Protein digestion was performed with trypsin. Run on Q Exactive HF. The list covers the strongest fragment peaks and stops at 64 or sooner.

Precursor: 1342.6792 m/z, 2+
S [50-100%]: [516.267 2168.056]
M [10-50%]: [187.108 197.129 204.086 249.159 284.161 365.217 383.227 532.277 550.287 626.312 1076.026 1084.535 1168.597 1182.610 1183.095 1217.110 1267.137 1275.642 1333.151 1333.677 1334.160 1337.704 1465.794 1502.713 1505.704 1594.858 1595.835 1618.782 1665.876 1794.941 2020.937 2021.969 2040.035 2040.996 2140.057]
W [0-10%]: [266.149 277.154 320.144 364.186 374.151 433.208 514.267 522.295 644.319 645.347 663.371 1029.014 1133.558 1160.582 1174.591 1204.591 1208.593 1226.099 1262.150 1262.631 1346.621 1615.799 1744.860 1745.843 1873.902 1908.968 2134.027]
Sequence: YLSSVLFDELRKEAEEMKPVSVD, probability 90%
Modified residues: none
Elemental formula: C119H190N28O40S
Precursor error: +0.9 ppm
Explained intensity: 43%
Backbone bonds with an ion: 8 of 22
Observed mass: 2683.344 Da
Residues whose order the peaks leave open: Y1-L2, S4-V5, F7-M17, S21-D23
Marked peaks: {"320.144": "y_3", "516.267": "y_5", "2021.969": "y_17", "1204.591": "y_21 2+", "277.154": "b_2", "364.186": "b_3", "550.287": "b_5", "663.371": "b_6", "2040.996": "b_17", "1133.558": "b_19 2+", "1183.095": "b_20 2+", "433.208": "b_4-H2O", "532.277": "b_5-H2O", "1076.026": "b_18-H2O 2+", "1174.591": "b_20-NH3 2+", "1267.137": "b_22-H2O 2+", "249.159": "a_2", "522.295": "a_5", "1333.677": "prec-H2O 2+", "1334.160": "prec-NH3 2+", "266.149": "PVS-H2O internal", "284.161": "PVS internal", "383.227": "PVSV internal"}